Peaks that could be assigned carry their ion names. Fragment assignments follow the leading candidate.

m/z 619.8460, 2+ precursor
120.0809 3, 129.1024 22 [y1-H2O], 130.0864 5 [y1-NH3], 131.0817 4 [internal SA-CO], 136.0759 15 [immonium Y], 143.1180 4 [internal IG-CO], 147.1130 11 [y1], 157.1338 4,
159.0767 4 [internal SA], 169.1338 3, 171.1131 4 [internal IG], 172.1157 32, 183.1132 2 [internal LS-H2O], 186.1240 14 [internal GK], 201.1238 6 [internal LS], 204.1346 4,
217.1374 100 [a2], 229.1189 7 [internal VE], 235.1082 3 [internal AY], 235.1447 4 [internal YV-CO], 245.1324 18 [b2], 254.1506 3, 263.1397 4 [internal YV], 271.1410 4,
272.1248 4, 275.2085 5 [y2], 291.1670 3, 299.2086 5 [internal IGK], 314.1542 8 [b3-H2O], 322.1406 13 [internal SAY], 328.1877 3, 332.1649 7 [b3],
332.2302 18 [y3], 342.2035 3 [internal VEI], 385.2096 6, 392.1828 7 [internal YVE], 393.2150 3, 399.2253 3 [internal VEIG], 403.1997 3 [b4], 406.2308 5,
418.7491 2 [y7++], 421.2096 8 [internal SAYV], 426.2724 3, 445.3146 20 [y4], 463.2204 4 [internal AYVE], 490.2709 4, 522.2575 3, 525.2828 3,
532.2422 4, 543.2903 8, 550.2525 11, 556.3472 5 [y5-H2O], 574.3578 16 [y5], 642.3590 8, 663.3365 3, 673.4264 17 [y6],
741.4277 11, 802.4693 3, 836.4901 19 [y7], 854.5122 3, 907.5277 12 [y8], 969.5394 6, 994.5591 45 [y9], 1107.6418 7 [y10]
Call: MLSAYVEIGKK (50%) / MLSAYVELGKK (50%)
I/L variants: identical fragment masses.

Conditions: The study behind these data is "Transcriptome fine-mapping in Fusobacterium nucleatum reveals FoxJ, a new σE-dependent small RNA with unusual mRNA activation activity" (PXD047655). The sample is from Fusobacterium nucleatum subsp. nucleatum ATCC 23726. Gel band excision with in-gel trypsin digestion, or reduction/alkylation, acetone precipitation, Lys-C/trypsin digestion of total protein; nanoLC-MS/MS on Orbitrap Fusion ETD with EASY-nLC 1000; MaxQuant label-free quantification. Conditions of this sample: strain: ATCC 23726; material: cells; genome: NZ_CP028109.1. Digestion enzyme: trypsin. Peptides were fragmented with HCD and the spectra were recorded on Orbitrap Fusion.